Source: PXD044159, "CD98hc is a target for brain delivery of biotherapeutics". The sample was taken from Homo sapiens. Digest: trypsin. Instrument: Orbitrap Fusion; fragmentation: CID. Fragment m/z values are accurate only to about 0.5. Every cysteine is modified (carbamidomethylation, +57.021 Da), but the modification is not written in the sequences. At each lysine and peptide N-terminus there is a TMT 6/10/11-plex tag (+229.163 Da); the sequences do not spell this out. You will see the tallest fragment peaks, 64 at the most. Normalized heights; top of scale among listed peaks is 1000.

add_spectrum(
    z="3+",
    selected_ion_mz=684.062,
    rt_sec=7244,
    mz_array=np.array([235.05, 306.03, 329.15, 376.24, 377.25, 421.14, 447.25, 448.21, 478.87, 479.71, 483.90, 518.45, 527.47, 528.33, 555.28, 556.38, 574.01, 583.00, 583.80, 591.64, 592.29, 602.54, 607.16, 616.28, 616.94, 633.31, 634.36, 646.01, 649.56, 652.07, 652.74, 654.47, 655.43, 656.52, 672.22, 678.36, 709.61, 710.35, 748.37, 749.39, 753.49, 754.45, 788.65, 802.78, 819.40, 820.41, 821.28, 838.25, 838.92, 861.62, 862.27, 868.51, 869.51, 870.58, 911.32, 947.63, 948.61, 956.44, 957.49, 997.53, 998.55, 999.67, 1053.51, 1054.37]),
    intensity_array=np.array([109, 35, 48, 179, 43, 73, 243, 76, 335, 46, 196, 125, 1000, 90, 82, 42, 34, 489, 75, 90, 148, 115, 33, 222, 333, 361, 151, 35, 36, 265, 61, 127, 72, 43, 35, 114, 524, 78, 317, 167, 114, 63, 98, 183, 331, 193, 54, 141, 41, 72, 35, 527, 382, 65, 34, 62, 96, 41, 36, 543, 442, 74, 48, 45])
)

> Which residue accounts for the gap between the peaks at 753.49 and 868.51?
The difference is 115.02, which corresponds to aspartate (D), residue mass 115.03.

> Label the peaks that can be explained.
376.24 is y1 +K, 447.25 is y2 +A, 633.31 is y3 +W, 748.37 is y4 +D, 819.40 is y5 +A, 956.44 is y6 +H, 478.87 is y6++, 1053.51 is y7 +P, 527.47 is y7++, 592.29 is y8++ +E, 861.62 is y13++, 329.15 is b1 +V, 555.28 is b3 +LL, 654.47 is b4 +V, 753.49 is b5 +V, 868.51 is b6 +D, 997.53 is b7 +E, 652.07 is b10++ +PHA, 709.61 is b11++ +D, 802.78 is b12++ +W, 838.25 is b13++ +A, 518.45 is y7-H2O++, 616.28 is b9++ or y3-NH3, 678.36 is prec-H2O+++, 377.25 is y1 isotope, 448.21 is y2 isotope, 634.36 is y3 isotope, 655.43 is b4 isotope, 749.39 is y4 isotope, 754.45 is b5 isotope, 820.41 is y5 isotope, 998.55 is b7 isotope

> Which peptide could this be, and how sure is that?
#1 VLLVVDEPHADWAK, probability 99%

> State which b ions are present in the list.
b1, b3, b4, b5, b6, b7, b10, b11, b12 and b13.

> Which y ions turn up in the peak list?
y1, y2, y3, y4, y5, y6, y7, y8 and y13.